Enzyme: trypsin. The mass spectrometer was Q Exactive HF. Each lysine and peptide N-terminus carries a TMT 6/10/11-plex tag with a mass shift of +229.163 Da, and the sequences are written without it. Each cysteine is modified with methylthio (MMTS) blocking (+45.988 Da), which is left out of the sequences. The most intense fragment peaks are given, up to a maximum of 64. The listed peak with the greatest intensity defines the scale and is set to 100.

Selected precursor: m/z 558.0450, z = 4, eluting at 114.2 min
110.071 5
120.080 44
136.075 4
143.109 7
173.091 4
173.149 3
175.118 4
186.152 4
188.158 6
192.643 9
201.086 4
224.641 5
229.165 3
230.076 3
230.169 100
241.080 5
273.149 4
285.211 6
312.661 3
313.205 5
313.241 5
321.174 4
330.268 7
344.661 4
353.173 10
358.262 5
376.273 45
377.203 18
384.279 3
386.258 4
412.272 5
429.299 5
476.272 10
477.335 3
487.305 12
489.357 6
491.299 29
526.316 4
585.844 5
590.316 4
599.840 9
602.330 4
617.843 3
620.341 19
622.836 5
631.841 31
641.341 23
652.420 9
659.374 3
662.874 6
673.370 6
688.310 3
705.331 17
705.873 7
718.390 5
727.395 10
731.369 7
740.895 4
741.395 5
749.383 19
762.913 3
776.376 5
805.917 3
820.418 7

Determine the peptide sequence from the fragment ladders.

For precursor m/z 558.0450 and charge 4+: neutral mass 2228.151 Da.

y ladder from the C-terminus, baseline water + proton = 19.018:
y1 376.273: +357.255 = K(+229.16)
y2 491.299: +115.026 = D
y3 620.341: +129.042 = E
y4 749.383: +129.042 = E
y5 820.418: +71.035 = A
Delta mass, final y ion to intact peptide (MH+): 1408.74 = an unassigned stretch

b series, N-terminal end first, starting from the mass of a proton (1.007):
b1 377.203: +376.196 = M(+15.99) with the terminal +229.16
b2 476.272: +99.069 = V
b3 590.316: +114.044 = N
b ion 776.376: +186.060 = a gap that fits W, or A + D, or E + G (order open)

b 776.376 plus y 820.418 differs from the neutral mass plus two protons by 633.37 = an unassigned stretch

What the steps support is M[+15.9949]VN[186.060 Da][633.37 Da]AEEDK; they leave the rest open.

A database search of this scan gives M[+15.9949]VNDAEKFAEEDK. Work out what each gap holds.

DA accounts for the 186.060 gap (calc. 186.064).
EK[+229.1629]F accounts for the 633.37 gap (calc. 633.369).
The peptide's calculated mass is 2228.160 Da.

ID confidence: almost certain
Fragment annotation:
120.080  immonium F
173.091  internal AE-CO
201.086  internal AE
230.076  internal ND
230.169  cleaved tag
358.262  y1-H2O+
376.273  y1+
377.203  b1+
412.272  b2-CH4SO+
476.272  b2+
487.305  internal EK
491.299  y2+
526.316  b3-CH4SO+
590.316  b3+
602.330  y3-H2O+
620.341  y3+
622.836  b7-H2O++
631.841  b7++
641.341  b4-CH4SO+
662.874  y7++
673.370  internal DAEK
688.310  b4-NH3+
718.390  y8-H2O++
727.395  y8++
731.369  y4-H2O+
740.895  b9++
741.395  b9++ M+1
749.383  y4+
762.913  y9++
776.376  b5+
820.418  y5+